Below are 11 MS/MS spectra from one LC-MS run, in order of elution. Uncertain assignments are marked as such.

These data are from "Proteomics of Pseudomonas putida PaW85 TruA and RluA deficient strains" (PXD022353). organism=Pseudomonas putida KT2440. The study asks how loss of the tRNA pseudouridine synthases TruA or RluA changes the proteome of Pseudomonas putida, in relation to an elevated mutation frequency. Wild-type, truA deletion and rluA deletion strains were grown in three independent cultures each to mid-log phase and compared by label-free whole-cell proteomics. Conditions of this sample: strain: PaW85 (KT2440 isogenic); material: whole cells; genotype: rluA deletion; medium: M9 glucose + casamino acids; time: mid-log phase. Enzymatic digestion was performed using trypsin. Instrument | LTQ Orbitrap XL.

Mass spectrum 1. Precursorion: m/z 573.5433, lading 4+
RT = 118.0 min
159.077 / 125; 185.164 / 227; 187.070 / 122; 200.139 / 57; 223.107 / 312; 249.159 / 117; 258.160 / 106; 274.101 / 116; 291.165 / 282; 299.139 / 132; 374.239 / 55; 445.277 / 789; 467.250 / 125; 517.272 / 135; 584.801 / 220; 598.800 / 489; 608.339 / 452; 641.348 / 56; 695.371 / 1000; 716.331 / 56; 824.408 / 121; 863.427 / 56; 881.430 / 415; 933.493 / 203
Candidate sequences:
- AKEGQDKIYYLTGESYAQVK: 0.90
Molecular formula: C103H159N25O34 | Mass error: -1.8 ppm | Share of listed intensity explained: 68% | Species: Pseudomonas putida | Neutral mass: 2290.144 Da | Residues whose order the peaks leave open: A1-K2, E3-Y9, L11-T12, Q18-K20
Peak labels:
374.239,y3
445.277,y4
608.339,y5
695.371,y6
824.408,y7
881.430,y8
200.139,b2
517.272,b9++
598.800,b10++
863.427,y8-H2O
159.077,int TG
187.070,int EG
274.101,int GES

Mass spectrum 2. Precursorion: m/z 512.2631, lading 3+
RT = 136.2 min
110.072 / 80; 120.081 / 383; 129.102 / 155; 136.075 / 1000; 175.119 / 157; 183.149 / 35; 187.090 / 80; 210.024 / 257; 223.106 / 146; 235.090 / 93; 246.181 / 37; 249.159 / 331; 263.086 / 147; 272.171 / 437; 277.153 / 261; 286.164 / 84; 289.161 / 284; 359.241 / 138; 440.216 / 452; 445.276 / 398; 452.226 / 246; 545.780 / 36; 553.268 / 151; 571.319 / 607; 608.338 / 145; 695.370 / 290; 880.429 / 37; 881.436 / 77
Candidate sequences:
- IYYLTGESYAQVK: 0.99
Molecular formula: C72H107N15O22 | Mass error: -2.6 ppm | Share of listed intensity explained: 48% | Species: Pseudomonas putida | Neutral mass: 1533.767 Da | Residues whose order the peaks leave open: I1-Y2, L4-T5, G6-E7, A10-Q11, V12-K13
Peak labels:
246.181,y2
445.276,y4
608.338,y5
695.370,y6
881.436,y8
277.153,b2
440.216,b3
129.102,y1-H2O
249.159,a2
136.075,Imm-Y

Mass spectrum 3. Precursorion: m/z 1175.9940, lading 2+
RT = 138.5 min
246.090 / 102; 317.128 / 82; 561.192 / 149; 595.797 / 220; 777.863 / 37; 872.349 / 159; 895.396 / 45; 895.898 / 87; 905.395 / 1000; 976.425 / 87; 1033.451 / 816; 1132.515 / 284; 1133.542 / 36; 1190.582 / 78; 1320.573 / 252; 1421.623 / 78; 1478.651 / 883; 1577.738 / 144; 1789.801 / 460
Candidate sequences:
- MNAEDPDVGTGMVGAPAC(cam)GDVMR picked at isotope +1: 0.85
Molecular formula: C93H152N28O35S4 | Share of listed intensity explained: 93% | Neutral mass: 2349.973 Da (M+1 peak) | Residues whose order the peaks leave open: M1-N2, E4-D5, P6-D7, G11-M12, P16-R23
Peak labels:
905.395,y8
976.425,y9
1033.451,y10
1132.515,y11
1320.573,y13
1421.623,y14
1478.651,y15
1577.738,y16
1789.801,y18
895.396,y18++
246.090,b2
317.128,b3
561.192,b5
872.349,b8
895.898,y18++ M+1

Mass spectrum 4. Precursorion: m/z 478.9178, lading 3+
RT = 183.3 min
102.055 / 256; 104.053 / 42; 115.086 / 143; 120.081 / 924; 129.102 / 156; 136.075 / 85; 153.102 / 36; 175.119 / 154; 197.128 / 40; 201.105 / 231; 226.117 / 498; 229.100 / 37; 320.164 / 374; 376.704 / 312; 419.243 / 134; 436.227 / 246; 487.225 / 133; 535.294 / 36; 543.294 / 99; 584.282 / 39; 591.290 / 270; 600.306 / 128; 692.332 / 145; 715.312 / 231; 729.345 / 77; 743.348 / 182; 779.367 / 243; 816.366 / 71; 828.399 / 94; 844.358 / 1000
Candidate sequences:
- FGIPQISTGDMLR: 0.99
Molecular formula: C63H103N17O19S | Mass error: -1.5 ppm | Share of listed intensity explained: 31% | Species: Pseudomonas putida | Neutral mass: 1433.732 Da | Residues whose order the peaks leave open: F1-Q5, G9-D10, M11-L12
Peak labels:
175.119,y1
419.243,y3
591.290,y5
692.332,y6
779.367,y7
543.294,b5
104.053,Imm-M
120.081,Imm-F

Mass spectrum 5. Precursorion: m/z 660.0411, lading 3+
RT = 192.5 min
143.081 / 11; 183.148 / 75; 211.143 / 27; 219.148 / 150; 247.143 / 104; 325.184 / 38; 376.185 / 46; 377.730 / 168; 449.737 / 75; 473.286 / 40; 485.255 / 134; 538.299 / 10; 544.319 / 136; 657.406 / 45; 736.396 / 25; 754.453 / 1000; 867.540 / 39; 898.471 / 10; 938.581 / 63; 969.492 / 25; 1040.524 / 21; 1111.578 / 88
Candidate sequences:
- FVEPTPVQAAAIPLALQGR: 0.99
Molecular formula: C91H148N24O25 | Mass error: -1.7 ppm | Share of listed intensity explained: 90% | Species: Pseudomonas putida | Neutral mass: 1977.101 Da | Residues whose order the peaks leave open: F1-V2, P4-Q8, L16-R19
Peak labels:
473.286,y4
544.319,y5
657.406,y6
754.453,y7
377.730,y7++
867.540,y8
938.581,y9
247.143,b2
376.185,b3
898.471,b8
969.492,b9
1040.524,b10
1111.578,b11
219.148,a2
143.081,int AA
183.148,int IP-CO
211.143,int IP
325.184,int PVQ
538.299,int PVQAAA

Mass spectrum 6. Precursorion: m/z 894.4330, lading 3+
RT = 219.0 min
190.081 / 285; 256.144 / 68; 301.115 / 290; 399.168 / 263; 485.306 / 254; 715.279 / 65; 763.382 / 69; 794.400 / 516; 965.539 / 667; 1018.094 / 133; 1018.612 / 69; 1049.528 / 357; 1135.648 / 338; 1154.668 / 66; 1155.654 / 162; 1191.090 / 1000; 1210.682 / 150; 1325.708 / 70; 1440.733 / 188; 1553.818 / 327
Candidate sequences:
- DGQPWDANMILDDGGDLTELLHKK: 0.45
- DGQPWDANMILDDGGDLTEILHKK: 0.45
Neutral mass: 2680.277 Da
Peak labels for the first candidate:
1210.682,y11
1325.708,y12
1440.733,y13
1553.818,y14
1049.528,y19++
1191.090,y21++
794.400,y21+++
301.115,b3
1135.648,y10-H2O
399.168,int PWD

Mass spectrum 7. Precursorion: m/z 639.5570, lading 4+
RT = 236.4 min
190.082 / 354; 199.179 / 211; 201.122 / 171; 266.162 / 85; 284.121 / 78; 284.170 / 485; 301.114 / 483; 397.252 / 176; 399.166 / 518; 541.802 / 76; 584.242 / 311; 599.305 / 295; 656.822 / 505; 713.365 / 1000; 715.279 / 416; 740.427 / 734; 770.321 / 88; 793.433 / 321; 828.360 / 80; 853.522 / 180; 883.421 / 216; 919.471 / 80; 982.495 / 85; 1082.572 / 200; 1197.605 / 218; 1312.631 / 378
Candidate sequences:
- DGKPWDANM(ox)VLDDGGDLTELLHK: 0.90
Molecular formula: C110H171N29O39S | Mass error: -0.8 ppm | Share of listed intensity explained: 74% | Species: Pseudomonas putida | Neutral mass: 2554.199 Da | Residues whose order the peaks leave open: D1-V10, G14-D16, T18-L20, H22-K23
Peak labels:
284.170,y2
397.252,y3
740.427,y6
853.522,y7
1082.572,y10
541.802,y10++
1197.605,y11
599.305,y11++
1312.631,y12
656.822,y12++
713.365,y13++
266.162,y2-H2O
284.121,b3-NH3
301.114,int DAN
399.166,int PWD
584.242,int PWDAN

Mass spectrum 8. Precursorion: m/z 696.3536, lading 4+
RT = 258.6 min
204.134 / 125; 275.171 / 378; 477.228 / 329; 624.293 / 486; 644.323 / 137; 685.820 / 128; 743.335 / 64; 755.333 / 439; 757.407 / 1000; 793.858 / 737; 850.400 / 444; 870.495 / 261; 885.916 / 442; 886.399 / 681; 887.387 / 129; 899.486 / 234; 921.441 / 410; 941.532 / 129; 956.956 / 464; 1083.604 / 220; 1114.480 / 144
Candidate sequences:
- LKEGDTLIAAAITDGAKEVMMFSDAGK: 0.99
Molecular formula: C120H200N30O41S2 | Mass error: -2.7 ppm | Share of listed intensity explained: 89% | Species: Pseudomonas putida | Neutral mass: 2781.385 Da | Residues whose order the peaks leave open: L1-T6, G15-K17, V19-M20, S23-D24, G26-K27
Peak labels:
204.134,y2
275.171,y3
477.228,y5
624.293,y6
755.333,y7
1114.480,y10
685.820,y13++
743.335,y14++
793.858,y15++
850.400,y16++
885.916,y17++
921.441,y18++
956.956,y19++
644.323,b6
757.407,b7
870.495,b8
941.532,b9
1083.604,b11
899.486,b18++

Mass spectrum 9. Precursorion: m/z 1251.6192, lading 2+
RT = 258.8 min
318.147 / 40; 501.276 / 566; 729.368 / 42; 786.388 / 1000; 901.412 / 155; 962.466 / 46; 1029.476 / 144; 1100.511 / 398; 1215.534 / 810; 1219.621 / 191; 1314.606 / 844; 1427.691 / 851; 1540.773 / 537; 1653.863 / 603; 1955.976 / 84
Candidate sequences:
- VMSMVDSVLLLVDAQDGPMPQTR: 0.99
Molecular formula: C106H180N28O35S3 | Mass error: -3.6 ppm | Share of listed intensity explained: 96% | Species: Pseudomonas putida | Neutral mass: 2501.224 Da | Residues whose order the peaks leave open: V1-S3, M4-V8, P18-M19, P20-R23
Peak labels:
501.276,y4
729.368,y6
786.388,y7
901.412,y8
1029.476,y9
1100.511,y10
1215.534,y11
1314.606,y12
1427.691,y13
1540.773,y14
1653.863,y15
318.147,b3
962.466,b9

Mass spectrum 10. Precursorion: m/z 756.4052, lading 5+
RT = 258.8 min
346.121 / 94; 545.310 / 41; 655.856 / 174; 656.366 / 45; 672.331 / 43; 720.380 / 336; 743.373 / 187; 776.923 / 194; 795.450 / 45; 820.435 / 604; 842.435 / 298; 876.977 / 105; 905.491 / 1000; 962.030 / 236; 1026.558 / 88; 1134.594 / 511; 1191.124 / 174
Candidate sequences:
- AMLQDIAVLTGGQVISEEIGLSLETATLEHLGNAKR: 0.90
Molecular formula: C163H277N45O55S | Mass error: -2.3 ppm | Share of listed intensity explained: 99% | Species: Pseudomonas putida | Neutral mass: 3776.990 Da | Residues whose order the peaks leave open: A1-I6, L9-V14, S16-E17, T25-E29, H30-L31, G32-R36
Peak labels:
545.310,y5
795.450,y7
655.856,y12++
720.380,y13++
776.923,y14++
820.435,y15++
876.977,y16++
905.491,y17++
962.030,y18++
1026.558,y19++
1134.594,y21++
1191.124,y22++
672.331,b6
743.373,b7
842.435,b8
346.121,int SEE

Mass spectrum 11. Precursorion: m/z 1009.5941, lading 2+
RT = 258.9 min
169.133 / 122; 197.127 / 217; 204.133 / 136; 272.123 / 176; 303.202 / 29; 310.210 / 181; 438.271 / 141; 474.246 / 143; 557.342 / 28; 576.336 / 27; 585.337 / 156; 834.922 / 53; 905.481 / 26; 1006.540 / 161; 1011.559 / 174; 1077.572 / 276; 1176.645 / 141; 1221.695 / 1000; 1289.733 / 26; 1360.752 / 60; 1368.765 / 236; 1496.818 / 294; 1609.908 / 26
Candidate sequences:
- LVPVLGAFPLPVEVIPMAR: 0.90
Molecular formula: C97H160N22O22S | Mass error: -3.1 ppm | Share of listed intensity explained: 70% | Species: Pseudomonas putida | Neutral mass: 2017.174 Da | Residues whose order the peaks leave open: L1-P3, G6-A7, P9-L10, P11-I15, P16-R19
Peak labels:
474.246,y4
1011.559,y9
1221.695,y11
1368.765,y12
1496.818,y14
1609.908,y15
310.210,b3
169.133,int VP-CO
197.127,int VP
438.271,int PVLGA
585.337,int PVLGAF